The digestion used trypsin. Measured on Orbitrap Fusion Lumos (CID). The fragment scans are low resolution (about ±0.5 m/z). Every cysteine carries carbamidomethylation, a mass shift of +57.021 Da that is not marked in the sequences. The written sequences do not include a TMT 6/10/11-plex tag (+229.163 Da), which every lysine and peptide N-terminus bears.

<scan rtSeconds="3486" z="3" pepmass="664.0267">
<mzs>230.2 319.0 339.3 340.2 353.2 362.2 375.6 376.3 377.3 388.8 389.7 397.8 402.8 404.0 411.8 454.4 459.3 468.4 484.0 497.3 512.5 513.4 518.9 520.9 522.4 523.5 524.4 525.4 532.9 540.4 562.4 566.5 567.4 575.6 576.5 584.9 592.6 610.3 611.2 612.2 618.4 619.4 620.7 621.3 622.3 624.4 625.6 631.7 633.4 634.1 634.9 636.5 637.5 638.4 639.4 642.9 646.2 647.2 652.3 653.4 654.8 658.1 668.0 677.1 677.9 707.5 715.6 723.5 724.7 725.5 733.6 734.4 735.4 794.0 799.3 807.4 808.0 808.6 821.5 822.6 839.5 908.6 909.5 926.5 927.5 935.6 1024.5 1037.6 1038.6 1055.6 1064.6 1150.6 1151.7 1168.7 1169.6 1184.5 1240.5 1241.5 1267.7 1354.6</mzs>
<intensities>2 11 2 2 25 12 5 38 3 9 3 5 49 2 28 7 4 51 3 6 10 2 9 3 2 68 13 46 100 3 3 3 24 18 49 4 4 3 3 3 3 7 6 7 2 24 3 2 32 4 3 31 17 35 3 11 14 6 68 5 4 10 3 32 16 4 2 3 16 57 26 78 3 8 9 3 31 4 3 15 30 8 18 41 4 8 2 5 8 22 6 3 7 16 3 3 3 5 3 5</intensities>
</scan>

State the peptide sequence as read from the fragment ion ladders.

The precursor's neutral mass is 1989.058 Da, given m/z 664.0267 and charge 3+.

From a start of water plus a proton (19.018), the y ions read from the C-terminal end:
y1 376.3: +357.3 = K(+229.16)
y2 523.5: +147.2 = F
y3 638.4: +114.9 = D
y4 725.5: +87.1 = S
y5 839.5: +114.0 = N
y6 926.5: +87.0 = S
y7 1055.6: +129.1 = E
y8 1168.7: +113.1 = L/I
y9 1267.7: +99.0 = V
From the end of the y ladder to the whole peptide (MH+): 722.4 = a gap of unknown composition

Here is the b series, read from the N-terminus and starting from a proton (1.007):
b(n) 525.4: +524.4 = a gap of unknown composition
b(n) 723.5: +198.1 = possibly P + T, or V + V
b(n) 822.6: +99.1 = V
b(n) 935.6: +113.0 = L/I
b(n) 1064.6: +129.0 = E
b(n) 1151.7: +87.1 = S

Sequence with mass gaps: [524.4][198.1]VLESNSDFK. L = Leu or Ile.

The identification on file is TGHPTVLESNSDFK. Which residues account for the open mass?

- (+229.16)-TGH: calculated 524.291, observed 524.4
- PT: calculated 198.100, observed 198.1
Its calculated mass is 1989.057 Da, and the precursor gives 1989.058.

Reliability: confident
Assignments:
532.9	b8²⁺
734.4	b12²⁺
523.5	y2
725.5	y4
468.4	b7²⁺
576.5	b9²⁺
525.4	b3
926.5	y6
376.3	y1
638.4	y3
633.4	b10²⁺
677.1	b11²⁺
808.0	b13²⁺
839.5	y5
411.8	b6²⁺
733.6	y11²⁺
624.4	b10-H2O²⁺
567.4	b9-H2O²⁺
1055.6	y7
909.5	y6-NH3
724.7	y11-H2O²⁺
1168.7	y8
822.6	b6
524.4	y2+i
362.2	b5²⁺
658.1	precursor-H2O³⁺
935.6	b7
908.6	y6-H2O
1151.7	b9
1064.6	b8
497.3	a3
707.5	y4-H2O
927.5	y6+i
584.9	y8²⁺
723.5	b5
377.3	y1+i
1150.6	y8-H2O
639.4	y3+i
1267.7	y9
1169.6	y8+i